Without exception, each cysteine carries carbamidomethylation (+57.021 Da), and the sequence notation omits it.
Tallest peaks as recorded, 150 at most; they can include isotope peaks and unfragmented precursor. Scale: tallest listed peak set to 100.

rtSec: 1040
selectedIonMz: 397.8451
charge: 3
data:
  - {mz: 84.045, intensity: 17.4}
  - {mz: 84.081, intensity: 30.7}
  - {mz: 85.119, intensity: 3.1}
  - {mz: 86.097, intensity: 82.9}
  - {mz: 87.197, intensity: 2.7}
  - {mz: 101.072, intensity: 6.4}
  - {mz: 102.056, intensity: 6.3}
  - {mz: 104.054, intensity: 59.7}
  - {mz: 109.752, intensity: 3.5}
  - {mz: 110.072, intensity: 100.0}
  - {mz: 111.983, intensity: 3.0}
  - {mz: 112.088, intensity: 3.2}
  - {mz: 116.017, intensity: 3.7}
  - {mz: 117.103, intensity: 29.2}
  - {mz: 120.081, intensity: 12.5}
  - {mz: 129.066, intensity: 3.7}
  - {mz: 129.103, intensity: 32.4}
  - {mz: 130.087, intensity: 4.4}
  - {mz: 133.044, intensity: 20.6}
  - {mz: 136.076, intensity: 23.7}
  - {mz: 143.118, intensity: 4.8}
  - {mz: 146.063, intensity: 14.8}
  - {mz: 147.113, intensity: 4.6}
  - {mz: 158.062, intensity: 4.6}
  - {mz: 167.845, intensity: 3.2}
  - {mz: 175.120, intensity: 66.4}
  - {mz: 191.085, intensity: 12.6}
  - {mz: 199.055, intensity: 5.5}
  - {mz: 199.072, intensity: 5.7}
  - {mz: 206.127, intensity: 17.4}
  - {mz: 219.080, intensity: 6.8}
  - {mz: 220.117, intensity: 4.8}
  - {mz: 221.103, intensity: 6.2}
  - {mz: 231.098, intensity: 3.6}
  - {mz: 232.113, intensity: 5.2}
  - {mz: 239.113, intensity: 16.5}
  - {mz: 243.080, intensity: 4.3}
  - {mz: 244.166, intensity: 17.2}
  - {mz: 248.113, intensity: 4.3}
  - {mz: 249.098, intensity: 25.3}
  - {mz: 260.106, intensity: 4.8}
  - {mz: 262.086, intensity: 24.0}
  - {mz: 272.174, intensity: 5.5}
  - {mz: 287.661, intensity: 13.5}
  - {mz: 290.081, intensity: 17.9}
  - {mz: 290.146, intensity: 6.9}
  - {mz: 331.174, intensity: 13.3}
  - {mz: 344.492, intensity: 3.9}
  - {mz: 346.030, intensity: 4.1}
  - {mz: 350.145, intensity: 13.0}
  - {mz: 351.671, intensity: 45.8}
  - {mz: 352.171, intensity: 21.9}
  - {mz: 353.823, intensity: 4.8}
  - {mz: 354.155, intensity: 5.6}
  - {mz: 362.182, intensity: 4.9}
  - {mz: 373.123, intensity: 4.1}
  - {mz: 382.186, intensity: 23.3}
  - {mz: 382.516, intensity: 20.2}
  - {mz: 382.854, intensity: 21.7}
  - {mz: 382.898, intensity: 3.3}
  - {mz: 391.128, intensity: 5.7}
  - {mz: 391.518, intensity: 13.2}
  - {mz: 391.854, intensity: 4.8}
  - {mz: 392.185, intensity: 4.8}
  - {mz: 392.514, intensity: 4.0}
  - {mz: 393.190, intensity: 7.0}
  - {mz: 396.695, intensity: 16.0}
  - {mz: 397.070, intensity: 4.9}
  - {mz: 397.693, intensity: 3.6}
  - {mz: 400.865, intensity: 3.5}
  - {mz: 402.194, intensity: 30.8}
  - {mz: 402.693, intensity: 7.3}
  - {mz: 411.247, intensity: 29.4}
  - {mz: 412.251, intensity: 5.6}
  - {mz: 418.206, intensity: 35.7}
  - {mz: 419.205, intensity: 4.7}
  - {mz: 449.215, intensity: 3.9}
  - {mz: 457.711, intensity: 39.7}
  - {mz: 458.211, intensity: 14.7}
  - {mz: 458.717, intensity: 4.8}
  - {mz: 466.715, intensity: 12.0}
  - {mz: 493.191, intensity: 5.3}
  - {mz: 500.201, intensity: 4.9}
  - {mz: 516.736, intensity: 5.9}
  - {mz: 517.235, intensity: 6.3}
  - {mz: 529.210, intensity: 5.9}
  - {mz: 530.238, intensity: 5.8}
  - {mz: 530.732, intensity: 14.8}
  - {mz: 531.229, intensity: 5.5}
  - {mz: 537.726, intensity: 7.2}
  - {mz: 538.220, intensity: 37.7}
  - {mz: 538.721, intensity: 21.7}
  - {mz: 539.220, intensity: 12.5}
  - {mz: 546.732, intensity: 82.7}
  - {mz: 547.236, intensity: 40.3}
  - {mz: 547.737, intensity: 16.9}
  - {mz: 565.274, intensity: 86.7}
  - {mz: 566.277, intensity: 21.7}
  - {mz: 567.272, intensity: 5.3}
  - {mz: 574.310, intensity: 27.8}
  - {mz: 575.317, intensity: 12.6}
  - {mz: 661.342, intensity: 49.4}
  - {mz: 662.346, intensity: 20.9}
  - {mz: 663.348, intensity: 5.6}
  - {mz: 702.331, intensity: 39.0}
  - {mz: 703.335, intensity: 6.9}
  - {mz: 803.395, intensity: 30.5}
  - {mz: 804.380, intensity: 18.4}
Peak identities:
- 175.12: y1+ +R
- 290.15: y2+ +D
- 418.21: y3+ +Q
- 565.27: y4+ +F
- 702.33: y5+ +H
- 351.67: y5++
- 402.19: y6++ +T
- 466.72: y7++ +E
- 546.73: y8++ +C
- 260.11: b2+ +VC
- 393.19: y6-H2O++
- 457.71: y7-H2O++
- 537.73: y8-H2O++
- 538.22: y8-NH3++
- 500.20: b8-H2O++
- 232.11: a2+
- 221.10: int TH-H2O
- 231.10: int ET
- 239.11: int TH
- 262.09: int CE-CO
- 290.08: int CE
- 391.13: int CET
- 84.05: immonium E-H2O
- 101.07: immonium Q
- 102.06: immonium E
- 110.07: immonium H
- 112.09: immonium R-NH3
- 120.08: immonium F
- 133.04: immonium C(cam)
- 352.17: y5++ 13C
- 402.69: y6++ 13C
- 419.21: y3+ 13C
- 458.21: y7-H2O++ 13C
- 458.72: y7-H2O++ 13C2
- 538.72: y8-NH3++ 13C
- 539.22: y8-NH3++ 13C2
- 547.24: y8++ 13C
- 547.74: y8++ 13C2
- 566.28: y4+ 13C
- 703.34: y5+ 13C
Best match: VCETHFQDR
Est. probability: 99%
Mods: only the fixed ones; Theoretical neutral mass: 1190.5139 Da; Share of listed intensity explained: 51%; Bonds covered: 8 of 8; Protein: Zinc finger and BTB domain-containing protein 39 (ZBTB39, O15060)

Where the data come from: Species sampled: Homo sapiens. Digested with trypsin. Fragmentation: HCD.